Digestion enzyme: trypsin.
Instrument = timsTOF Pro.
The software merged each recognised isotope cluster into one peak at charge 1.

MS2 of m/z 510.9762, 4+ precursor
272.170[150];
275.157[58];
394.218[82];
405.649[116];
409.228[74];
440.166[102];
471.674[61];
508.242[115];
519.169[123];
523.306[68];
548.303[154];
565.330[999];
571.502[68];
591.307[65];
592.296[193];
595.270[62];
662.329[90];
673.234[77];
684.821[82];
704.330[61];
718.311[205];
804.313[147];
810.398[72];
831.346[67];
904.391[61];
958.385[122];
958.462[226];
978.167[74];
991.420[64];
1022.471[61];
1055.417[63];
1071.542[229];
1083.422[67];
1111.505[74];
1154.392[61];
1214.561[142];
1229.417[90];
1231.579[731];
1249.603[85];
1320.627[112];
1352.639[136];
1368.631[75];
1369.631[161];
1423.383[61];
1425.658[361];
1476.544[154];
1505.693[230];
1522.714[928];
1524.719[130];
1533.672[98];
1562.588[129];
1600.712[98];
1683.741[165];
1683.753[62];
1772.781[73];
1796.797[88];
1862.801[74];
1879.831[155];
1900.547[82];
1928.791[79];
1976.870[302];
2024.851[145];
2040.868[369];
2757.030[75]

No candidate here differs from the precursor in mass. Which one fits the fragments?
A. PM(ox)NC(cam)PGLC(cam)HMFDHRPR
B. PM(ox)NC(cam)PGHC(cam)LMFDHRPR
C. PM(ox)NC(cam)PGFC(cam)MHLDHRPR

The answer is B. Tally of matched b and y ions: 13 for A, 16 for B and 11 for C.

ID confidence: 0.95
Fragment ions: {"y2": 272.170, "b7++": 405.649, "y12+++": 508.242, "b4": 519.169, "y4-NH3": 548.303, "y4": 565.330, "b6": 673.234, "y10++": 684.821, "y11-H2O++": 704.330, "y6-NH3": 810.398, "y7": 958.462, "a9": 1055.417, "y8": 1071.542, "b9": 1083.422, "y9-NH3": 1214.561, "y9": 1231.579, "y10": 1368.631, "y11": 1425.658, "b12": 1476.544, "y12-NH3": 1505.693, "y12": 1522.714, "y14": 1796.797, "y15-CH4SO": 1879.831, "parent": 2040.868}